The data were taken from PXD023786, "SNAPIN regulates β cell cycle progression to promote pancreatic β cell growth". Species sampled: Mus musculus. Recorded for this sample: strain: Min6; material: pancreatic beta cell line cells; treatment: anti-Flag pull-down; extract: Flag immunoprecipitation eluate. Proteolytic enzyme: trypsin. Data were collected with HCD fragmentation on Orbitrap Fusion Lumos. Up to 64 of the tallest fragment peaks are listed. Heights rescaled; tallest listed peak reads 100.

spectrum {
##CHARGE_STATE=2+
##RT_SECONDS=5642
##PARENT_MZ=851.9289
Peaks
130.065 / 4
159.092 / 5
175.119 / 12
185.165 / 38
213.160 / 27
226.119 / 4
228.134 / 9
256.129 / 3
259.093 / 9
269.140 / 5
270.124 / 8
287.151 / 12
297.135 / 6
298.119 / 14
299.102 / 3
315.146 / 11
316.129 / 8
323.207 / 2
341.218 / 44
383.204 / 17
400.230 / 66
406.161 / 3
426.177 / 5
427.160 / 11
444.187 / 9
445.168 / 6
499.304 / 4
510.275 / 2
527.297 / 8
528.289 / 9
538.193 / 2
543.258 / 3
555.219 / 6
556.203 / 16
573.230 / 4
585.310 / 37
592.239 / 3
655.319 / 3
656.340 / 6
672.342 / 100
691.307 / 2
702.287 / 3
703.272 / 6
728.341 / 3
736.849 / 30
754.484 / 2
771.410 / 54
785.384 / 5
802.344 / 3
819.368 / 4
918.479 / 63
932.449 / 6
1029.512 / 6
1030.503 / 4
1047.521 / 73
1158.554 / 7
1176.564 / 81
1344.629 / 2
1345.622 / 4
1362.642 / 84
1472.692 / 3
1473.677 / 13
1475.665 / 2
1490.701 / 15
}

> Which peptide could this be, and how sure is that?
LVQWEEFVSGQPQR
ID confidence: 0.99
Close rivals: none

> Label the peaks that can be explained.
{"imm(W)": 159.092, "y1": 175.119, "a2": 185.165, "b2": 213.160, "internal-QP": 226.119, "internal-VQ": 228.134, "internal-EE": 259.093, "internal-QW-CO": 287.151, "internal-WE-H2O": 298.119, "internal-QW": 315.146, "internal-WE": 316.129, "b3-H2O": 323.207, "b3": 341.218, "y3-NH3": 383.204, "y3": 400.230, "internal-EEF": 406.161, "internal-QWE-H2O": 426.177, "internal-WEE-H2O": 427.160, "internal-QWE": 444.187, "internal-WEE": 445.168, "a4": 499.304, "b4-NH3": 510.275, "b4": 527.297, "y4": 528.289, "internal-VQWE": 543.258, "internal-QWEE": 573.230, "y5": 585.310, "internal-WEEF": 592.239, "y6-NH3": 655.319, "b5": 656.340, "y6": 672.342, "y12-H2O^2": 736.849, "y7": 771.410, "b6": 785.384, "y8": 918.479, "b7": 932.449, "y9-H2O": 1029.512, "y9-NH3": 1030.503, "y9": 1047.521, "b10-NH3": 1158.554, "y10": 1176.564, "y11-H2O": 1344.629, "y11-NH3": 1345.622, "y11": 1362.642, "y12-H2O": 1472.692, "y12-NH3": 1473.677, "y12": 1490.701}

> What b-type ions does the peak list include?
b2, b3, b4, b5, b6 and b7.

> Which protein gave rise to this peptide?
Biogenesis of lysosome-related organelles complex 1 subunit 5 (Bloc1s5, Q8R015), residues 140 to 153.